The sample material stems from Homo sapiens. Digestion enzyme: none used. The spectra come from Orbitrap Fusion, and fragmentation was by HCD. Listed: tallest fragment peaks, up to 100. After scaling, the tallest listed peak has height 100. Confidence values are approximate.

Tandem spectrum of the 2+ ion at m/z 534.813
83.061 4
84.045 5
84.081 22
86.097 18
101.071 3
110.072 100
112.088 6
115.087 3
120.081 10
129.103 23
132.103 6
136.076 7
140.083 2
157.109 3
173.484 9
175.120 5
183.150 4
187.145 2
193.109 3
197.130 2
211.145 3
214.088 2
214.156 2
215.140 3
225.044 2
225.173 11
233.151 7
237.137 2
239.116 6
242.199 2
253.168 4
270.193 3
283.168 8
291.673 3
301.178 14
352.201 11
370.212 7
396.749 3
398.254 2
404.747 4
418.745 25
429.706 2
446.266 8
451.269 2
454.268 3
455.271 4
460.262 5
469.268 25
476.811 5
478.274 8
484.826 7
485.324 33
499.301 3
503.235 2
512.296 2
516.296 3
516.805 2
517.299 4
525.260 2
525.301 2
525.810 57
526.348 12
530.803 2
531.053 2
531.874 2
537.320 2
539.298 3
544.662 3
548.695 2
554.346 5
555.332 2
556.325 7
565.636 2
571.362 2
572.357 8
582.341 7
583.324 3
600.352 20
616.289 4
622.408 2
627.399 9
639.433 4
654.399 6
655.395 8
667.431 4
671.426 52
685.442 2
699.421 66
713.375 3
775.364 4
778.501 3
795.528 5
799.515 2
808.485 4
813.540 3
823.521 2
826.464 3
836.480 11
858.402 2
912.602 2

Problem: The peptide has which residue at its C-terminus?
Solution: Leucine or isoleucine, L/I.

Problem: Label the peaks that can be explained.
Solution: 132.10 -> y1 +L, 233.15 -> y2 +T, 370.21 -> y3 +H, 270.19 -> b2 +RL, 398.25 -> b3 +Q, 499.30 -> b4 +T, 600.35 -> b5 +T, 699.42 -> b6 +V, 836.48 -> b7 +H, 418.75 -> b7^2+, 469.27 -> b8^2+ +T, 215.14 -> y2-H2O, 352.20 -> y3-H2O, 451.27 -> y4-H2O, 253.17 -> b2-NH3, 582.34 -> b5-H2O, 583.32 -> b5-NH3, 291.67 -> b5-H2O^2+, 460.26 -> b8-H2O^2+, 242.20 -> a2, 572.36 -> a5, 671.43 -> a6, 808.49 -> a7, 525.81 -> parent-H2O^2+, 237.14 -> internal-VH, 239.12 -> internal-HT, 84.05 -> immonium Q-NH3, 86.10 -> immonium L/I, 101.07 -> immonium Q, 110.07 -> immonium H, 112.09 -> immonium R-NH3

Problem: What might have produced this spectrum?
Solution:
  RLQTTVHTL | 0.99